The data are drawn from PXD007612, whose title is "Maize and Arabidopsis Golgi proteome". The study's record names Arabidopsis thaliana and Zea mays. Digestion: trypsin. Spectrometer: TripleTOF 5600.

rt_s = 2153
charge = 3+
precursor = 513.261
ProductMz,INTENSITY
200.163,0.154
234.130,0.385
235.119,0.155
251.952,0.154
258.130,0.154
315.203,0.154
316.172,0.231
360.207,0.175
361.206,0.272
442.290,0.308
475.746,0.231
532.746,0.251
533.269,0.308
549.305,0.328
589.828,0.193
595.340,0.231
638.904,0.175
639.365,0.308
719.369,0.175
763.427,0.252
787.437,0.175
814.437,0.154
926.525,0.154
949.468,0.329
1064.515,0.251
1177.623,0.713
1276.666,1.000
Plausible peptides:
- NFVLDTETKEWR (99%)
Monoisotopic mass: 1536.7573 Da
Cleavages seen: 6 of 11
Precursor neutral mass: 1536.761 Da
Interpreted peaks: 361.206 (y2), 719.369 (y5), 360.207 (y5 2+), 949.468 (y7), 1064.515 (y8), 532.746 (y8 2+), 1177.623 (y9), 1276.666 (y10), 234.130 (a2)